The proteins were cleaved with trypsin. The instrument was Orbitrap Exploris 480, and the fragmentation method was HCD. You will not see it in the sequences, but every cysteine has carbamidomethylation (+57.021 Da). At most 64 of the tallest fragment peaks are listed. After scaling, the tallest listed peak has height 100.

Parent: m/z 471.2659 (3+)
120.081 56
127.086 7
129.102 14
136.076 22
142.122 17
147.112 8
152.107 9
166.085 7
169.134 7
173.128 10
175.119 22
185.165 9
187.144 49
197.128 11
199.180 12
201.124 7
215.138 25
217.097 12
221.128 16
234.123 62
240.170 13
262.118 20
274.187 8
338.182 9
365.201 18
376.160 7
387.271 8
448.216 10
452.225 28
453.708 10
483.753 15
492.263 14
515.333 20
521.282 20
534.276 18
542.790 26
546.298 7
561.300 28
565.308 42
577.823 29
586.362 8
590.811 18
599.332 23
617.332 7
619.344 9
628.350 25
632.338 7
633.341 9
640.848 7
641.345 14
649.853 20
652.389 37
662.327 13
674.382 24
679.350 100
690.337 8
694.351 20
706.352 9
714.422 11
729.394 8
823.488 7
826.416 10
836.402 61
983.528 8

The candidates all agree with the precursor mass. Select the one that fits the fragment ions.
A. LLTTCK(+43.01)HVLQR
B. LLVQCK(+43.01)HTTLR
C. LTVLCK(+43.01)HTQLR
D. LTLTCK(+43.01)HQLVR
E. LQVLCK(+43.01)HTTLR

Best fit: D
Matched b and y fragment ions: 9 for A, 3 for B, 5 for C, 13 for D and 3 for E.

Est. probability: 90%
Labelled peaks:
mz,ion
175.119,y1
274.187,y2
387.271,y3
515.333,y4
652.389,y5
823.488,y6
983.528,y7
492.263,y7^2+
542.790,y8^2+
599.332,y9^2+
649.853,y10^2+
215.138,b2
619.344,b10^2+
483.753,y7-17^2+
534.276,y8-17^2+
590.811,y9-17^2+
640.848,y10-18^2+
641.345,y10-17^2+
197.128,b2-18
561.300,b9-17^2+
187.144,a2